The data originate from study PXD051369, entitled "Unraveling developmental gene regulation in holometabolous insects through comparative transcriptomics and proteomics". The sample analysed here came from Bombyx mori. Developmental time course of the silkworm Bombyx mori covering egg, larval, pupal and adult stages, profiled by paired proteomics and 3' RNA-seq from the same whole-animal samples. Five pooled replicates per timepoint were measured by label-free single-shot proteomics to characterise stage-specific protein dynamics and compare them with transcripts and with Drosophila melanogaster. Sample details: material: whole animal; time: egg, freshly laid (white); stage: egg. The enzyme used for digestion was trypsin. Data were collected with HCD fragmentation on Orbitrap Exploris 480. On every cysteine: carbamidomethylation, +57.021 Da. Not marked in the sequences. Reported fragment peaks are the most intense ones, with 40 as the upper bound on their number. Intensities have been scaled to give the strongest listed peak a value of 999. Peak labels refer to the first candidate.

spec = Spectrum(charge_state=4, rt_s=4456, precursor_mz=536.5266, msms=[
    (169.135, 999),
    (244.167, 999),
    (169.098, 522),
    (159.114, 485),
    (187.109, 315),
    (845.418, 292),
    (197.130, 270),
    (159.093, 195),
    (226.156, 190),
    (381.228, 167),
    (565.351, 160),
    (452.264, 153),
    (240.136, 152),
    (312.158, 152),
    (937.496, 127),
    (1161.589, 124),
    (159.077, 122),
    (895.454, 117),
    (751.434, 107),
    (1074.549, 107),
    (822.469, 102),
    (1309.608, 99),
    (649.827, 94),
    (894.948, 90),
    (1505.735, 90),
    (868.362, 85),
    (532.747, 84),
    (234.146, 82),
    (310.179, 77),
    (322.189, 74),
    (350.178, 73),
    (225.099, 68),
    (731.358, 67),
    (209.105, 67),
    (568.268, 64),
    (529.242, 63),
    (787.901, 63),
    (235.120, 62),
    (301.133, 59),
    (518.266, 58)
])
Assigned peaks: 159.077 int(SA), 159.093 immonium W, 159.114 a2, 169.098 b2-H2O, 169.135 int(PV-CO), 187.109 b2, 197.130 int(PV), 209.105 int(AH), 225.099 int(HS), 226.156 y2-H2O, 235.120 int(HP), 240.136 b3-H2O, 244.167 y2, 301.133 int(YH), 312.158 int(PVN(+0.98)), 322.189 int(LAH), 381.228 y3, 452.264 y4, 529.242 int(N(+0.98)LYH), 565.351 y5, 649.827 y11²⁺, 731.358 y12²⁺, 751.434 y6, 787.901 y13²⁺, 822.469 y7, 845.418 y14²⁺, 894.948 y15²⁺, 895.454 y15²⁺ iso1, 937.496 y8, 1074.549 y9, 1161.589 y10
Best hit: VSAPVN(+0.98)LYHSHDAWLAHPK
Probability: 99%
Calculated mass: 2142.0647 Da
Precursor error: +5.9 ppm
Bonds covered: 15 of 18
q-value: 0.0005
Protein match: Egg-specific protein (693022, Q17219)
Protein positions: 490-508